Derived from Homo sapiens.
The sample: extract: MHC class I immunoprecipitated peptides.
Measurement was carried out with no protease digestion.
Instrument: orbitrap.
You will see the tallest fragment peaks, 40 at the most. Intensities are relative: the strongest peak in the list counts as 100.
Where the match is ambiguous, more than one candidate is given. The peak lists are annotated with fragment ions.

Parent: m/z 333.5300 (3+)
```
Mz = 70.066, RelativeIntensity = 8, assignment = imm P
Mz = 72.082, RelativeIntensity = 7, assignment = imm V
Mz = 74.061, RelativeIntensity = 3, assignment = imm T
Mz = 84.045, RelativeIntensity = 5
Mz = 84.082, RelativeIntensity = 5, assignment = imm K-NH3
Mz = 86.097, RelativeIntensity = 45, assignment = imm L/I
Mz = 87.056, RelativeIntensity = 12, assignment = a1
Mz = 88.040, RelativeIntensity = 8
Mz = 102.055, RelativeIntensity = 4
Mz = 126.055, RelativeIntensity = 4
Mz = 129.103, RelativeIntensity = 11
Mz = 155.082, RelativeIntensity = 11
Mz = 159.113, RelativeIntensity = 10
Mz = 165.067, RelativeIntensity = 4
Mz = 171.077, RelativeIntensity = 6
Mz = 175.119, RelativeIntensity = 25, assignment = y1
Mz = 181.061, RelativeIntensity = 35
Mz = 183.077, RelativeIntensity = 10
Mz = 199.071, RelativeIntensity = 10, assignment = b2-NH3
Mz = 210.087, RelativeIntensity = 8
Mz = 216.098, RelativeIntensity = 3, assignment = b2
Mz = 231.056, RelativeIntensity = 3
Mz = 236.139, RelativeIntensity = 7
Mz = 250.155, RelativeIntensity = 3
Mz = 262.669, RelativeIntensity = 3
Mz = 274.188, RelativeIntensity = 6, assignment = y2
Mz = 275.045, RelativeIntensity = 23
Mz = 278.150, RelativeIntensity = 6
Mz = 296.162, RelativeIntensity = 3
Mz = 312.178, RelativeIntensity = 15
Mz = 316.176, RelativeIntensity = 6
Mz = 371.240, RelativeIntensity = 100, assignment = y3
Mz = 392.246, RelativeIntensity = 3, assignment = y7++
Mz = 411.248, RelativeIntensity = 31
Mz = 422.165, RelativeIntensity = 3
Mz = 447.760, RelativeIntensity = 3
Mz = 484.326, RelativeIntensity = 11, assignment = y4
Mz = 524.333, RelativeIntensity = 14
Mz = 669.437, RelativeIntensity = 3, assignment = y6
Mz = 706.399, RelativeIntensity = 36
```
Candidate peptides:
1. NTNGKIPVR | almost certain, 99%
Theoretical neutral mass: 997.5669 Da; Precursor mass error: +1.3 ppm; Share of listed intensity explained: 47%; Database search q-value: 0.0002; Protein: 1-phosphatidylinositol 4,5-bisphosphate phosphodiesterase beta-4 (PLCB4, Q15147); Position in protein: 159-167; Measured neutral mass: 997.568 Da; Order not shown by the fragments: N1-T2, G4-K5